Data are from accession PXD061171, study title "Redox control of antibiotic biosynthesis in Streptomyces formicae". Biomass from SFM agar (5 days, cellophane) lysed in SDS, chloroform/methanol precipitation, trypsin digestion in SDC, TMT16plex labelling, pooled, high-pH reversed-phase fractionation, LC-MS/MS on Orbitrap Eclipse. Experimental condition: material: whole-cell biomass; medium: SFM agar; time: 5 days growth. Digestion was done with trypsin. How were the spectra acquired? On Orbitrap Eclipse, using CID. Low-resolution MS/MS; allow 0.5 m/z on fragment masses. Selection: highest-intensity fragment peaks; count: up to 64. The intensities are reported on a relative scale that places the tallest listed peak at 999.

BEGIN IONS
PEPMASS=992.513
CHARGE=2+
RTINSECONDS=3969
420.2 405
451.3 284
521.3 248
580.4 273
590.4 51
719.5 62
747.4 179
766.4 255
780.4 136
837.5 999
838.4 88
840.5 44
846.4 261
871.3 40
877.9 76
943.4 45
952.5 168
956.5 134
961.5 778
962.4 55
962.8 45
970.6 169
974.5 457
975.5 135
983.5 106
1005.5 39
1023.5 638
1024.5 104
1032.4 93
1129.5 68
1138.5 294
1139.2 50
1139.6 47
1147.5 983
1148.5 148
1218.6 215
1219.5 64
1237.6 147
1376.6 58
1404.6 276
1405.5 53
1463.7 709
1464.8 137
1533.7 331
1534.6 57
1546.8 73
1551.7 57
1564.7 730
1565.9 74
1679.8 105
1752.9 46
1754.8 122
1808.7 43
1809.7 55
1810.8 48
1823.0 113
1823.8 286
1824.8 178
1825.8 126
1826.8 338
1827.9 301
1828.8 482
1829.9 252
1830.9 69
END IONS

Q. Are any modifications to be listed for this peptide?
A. Yes, namely a TMTpro tag on the N-terminus and a TMTpro tag on K12.

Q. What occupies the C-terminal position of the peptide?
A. K, that is, lysine.

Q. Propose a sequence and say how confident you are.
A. [TMTpro]-DTPEVDADAWEK[TMTpro] (prob. 0.99)

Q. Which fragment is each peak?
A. 420.2 -> b1+, 451.3 -> y1+, 521.3 -> b2+, 580.4 -> y2+, 590.4 -> a3+, 719.5 -> a4+, 747.4 -> b4+, 766.4 -> y3+, 837.5 -> y4+, 838.4 -> y4+ iso1, 846.4 -> b5+, 943.4 -> b6-H2O+, 952.5 -> y5+, 961.5 -> b6+, 962.4 -> b6+ iso1, 983.5 -> parent-H2O++, 1005.5 -> y6-H2O+, 1023.5 -> y6+, 1024.5 -> y6+ iso1, 1032.4 -> b7+, 1129.5 -> b8-H2O+, 1138.5 -> y7+, 1147.5 -> b8+, 1148.5 -> b8+ iso1, 1218.6 -> b9+, 1219.5 -> b9+ iso1, 1237.6 -> y8+, 1376.6 -> a10+, 1404.6 -> b10+, 1405.5 -> b10+ iso1, 1463.7 -> y10+, 1464.8 -> y10+ iso1, 1533.7 -> b11+, 1534.6 -> b11+ iso1, 1546.8 -> y11-H2O+, 1564.7 -> y11+, 1565.9 -> y11+ iso1

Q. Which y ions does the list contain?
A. y1, y2, y3, y4, y5, y6, y7, y8, y10 and y11.

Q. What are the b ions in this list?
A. b1, b2, b4, b5, b6, b7, b8, b9, b10 and b11.

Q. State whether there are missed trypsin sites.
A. Missed cleavages: none.